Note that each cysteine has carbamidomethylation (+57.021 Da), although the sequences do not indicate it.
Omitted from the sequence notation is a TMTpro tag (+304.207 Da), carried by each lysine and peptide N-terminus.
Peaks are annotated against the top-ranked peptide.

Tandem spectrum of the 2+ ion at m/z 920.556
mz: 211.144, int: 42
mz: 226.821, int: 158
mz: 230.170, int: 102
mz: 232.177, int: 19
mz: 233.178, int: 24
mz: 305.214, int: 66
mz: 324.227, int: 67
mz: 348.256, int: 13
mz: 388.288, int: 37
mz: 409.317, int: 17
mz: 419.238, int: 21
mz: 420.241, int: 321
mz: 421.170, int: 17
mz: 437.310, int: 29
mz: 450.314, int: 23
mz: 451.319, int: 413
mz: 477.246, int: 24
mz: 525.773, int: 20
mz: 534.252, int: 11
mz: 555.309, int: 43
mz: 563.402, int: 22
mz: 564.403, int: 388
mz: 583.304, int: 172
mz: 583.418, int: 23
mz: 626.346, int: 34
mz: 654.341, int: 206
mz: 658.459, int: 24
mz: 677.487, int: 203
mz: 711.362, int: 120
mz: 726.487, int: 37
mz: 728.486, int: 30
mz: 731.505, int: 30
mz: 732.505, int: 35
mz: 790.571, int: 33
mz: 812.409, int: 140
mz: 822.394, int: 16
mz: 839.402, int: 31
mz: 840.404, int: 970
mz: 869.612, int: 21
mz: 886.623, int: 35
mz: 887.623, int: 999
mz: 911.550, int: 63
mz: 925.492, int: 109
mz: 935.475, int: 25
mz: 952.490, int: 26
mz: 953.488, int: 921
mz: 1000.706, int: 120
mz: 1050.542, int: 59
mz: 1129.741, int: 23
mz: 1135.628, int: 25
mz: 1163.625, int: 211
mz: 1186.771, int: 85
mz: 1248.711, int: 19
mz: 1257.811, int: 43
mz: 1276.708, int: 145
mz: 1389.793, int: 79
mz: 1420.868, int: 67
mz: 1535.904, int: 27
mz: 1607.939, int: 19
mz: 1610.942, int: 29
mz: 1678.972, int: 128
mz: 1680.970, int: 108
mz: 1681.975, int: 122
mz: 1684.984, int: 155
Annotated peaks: [(451.319, "y1+"), (564.403, "y2+"), (677.487, "y3+"), (790.571, "y4+"), (887.623, "y5+"), (1000.706, "y6+"), (1129.741, "y7+"), (1186.771, "y8+"), (1257.811, "y9+"), (1420.868, "y10+"), (420.241, "b1+"), (583.304, "b2+"), (654.341, "b3+"), (711.362, "b4+"), (840.404, "b5+"), (953.488, "b6+"), (1050.542, "b7+"), (1163.625, "b8+"), (1276.708, "b9+"), (1389.793, "b10+"), (822.394, "b5-H2O+"), (935.475, "b6-H2O+"), (555.309, "a2+"), (626.346, "a3+"), (812.409, "a5+"), (925.492, "a6+"), (1135.628, "a8+"), (1248.711, "a9+"), (911.550, "parent-H2O++"), (211.144, "internal IP"), (324.227, "internal IPL"), (421.170, "internal YAGE"), (437.310, "internal IPLI"), (305.214, "intact tag")]
Candidate: DYAGEIPLILK (99%)
Elemental formula: C74[13C]14H144N14[15N]4O23
Precursor neutral mass: 1839.097 Da
Residues the ladder does not order: none

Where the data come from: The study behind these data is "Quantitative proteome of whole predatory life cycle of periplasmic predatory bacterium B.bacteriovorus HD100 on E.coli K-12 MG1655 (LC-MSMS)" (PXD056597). The sample was prepared from Bdellovibrio bacteriovorus HD100. Digested with trypsin. Run on Orbitrap Fusion Lumos.